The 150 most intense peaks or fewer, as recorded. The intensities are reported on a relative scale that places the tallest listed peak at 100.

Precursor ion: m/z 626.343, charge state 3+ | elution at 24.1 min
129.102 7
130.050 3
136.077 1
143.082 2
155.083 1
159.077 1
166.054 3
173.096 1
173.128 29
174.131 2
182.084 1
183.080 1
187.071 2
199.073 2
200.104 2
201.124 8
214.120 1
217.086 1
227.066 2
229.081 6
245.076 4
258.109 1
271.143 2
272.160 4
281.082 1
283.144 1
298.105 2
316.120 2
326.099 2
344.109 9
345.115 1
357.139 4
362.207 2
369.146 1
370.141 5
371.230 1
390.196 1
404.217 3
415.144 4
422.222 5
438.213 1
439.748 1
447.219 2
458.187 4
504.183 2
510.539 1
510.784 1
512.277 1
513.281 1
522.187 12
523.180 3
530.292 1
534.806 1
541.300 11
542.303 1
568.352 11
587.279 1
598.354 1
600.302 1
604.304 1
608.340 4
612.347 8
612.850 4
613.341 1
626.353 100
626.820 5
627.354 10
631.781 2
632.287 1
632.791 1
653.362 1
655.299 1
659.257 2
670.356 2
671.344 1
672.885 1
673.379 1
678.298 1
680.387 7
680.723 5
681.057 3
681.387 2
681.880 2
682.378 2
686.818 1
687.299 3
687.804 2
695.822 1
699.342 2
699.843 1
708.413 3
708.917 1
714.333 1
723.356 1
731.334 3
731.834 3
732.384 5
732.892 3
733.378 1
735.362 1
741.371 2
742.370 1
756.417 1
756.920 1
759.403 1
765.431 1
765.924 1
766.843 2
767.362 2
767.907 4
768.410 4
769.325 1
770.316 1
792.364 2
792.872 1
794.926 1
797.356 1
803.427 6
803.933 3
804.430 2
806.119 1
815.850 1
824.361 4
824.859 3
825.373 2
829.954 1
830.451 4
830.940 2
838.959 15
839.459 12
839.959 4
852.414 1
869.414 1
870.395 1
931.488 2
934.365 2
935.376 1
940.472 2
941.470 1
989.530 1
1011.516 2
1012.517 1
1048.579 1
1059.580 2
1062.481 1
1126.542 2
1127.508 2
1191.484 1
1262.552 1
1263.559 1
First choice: SIAAATGFVKKDQLGKNE, probability 99%
PTMs: none
Monoisotopic mass: 1876.0054 Da
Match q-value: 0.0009
Protein match: Alpha-synuclein (SNCA, P37840)
Residues: 87-104
Neutral mass: 1876.007 Da
Stretches of unproven order: S1-I2, F8-V9, K11-L14, K16-E18
Identified fragments: 130.050 is y1-H2O | 173.128 is a2 | 174.131 is a2+i | 201.124 is b2 | 214.120 is int(AAA) | 245.076 is y2-NH3 | 272.160 is b3 | 390.196 is y3 | 447.219 is y4 | 530.292 is y9^2 | 653.362 is y11^2 | 670.356 is y6-H2O | 671.344 is y6-NH3 | 681.880 is y12^2 | 682.378 is y12^2+i | 732.384 is y13^2 | 732.892 is y13^2+i | 759.403 is y14-NH3^2 | 767.907 is y14^2 | 768.410 is y14^2+i | 794.926 is y15-NH3^2 | 803.427 is y15^2 | 803.933 is y15^2+i | 804.430 is y15^2+2i | 829.954 is y16-H2O^2 | 830.451 is y16-NH3^2 | 830.940 is y16-NH3^2+i | 838.959 is y16^2 | 839.459 is y16^2+i | 839.959 is y16^2+2i | 931.488 is y8 | 1059.580 is y9

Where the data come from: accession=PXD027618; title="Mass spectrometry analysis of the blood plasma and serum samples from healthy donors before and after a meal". The biological material was derived from Homo sapiens. Healthy donors gave serum before a meal and 3, 5, 7 and 9 h after a meal to follow how microbiota-derived (non-human) peptides in the bloodstream change over time after food intake. Serum peptidomes were searched against a combined human and human-microbiota protein database. The workflow contained no protease digestion step. Which instrument? Q Exactive HF.